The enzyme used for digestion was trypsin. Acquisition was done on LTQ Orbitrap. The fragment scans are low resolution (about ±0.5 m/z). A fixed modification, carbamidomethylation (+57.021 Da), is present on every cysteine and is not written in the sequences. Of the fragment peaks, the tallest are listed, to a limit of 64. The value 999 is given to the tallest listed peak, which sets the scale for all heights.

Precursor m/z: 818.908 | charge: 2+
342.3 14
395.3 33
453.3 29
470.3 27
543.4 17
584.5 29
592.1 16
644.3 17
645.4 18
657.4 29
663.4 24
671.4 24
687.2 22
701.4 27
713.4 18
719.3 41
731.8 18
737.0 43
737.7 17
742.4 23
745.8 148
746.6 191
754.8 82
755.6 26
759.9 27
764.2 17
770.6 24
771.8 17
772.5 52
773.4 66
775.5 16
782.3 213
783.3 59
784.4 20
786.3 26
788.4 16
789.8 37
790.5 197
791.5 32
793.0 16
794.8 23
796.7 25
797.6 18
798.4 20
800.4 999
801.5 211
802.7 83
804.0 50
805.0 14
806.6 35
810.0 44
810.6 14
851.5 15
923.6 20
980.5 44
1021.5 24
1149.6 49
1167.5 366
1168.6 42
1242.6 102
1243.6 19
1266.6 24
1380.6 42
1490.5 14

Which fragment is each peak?
m/z 395.3: y3 +TFK
m/z 657.4: y5 +FD
m/z 786.3: y6 +E
m/z 1167.5: y9 +PFH
m/z 584.5: y9^2
m/z 1266.6: y10 +V
m/z 1380.6: y11 +N
m/z 754.8: y12^2 +Q
m/z 470.3: b4
m/z 851.5: b7 +PFH
m/z 980.5: b8 +E
m/z 1242.6: b10 +FD
m/z 1149.6: y9-18
m/z 453.3: b4-17
m/z 745.8: b12^2 or y12-18^2
m/z 810.0: p-18^2
m/z 1168.6: y9 13C
m/z 1243.6: b10 13C

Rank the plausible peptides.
{"KQNVPFHEFDTFK": "99%"}

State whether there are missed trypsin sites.
1: after K1.

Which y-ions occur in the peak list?
y3, y5, y6, y9, y10, y11 and y12.

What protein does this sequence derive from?
Polyol phosphate phosphatase PYP1 (PYP1, P53981), residues 207 to 219.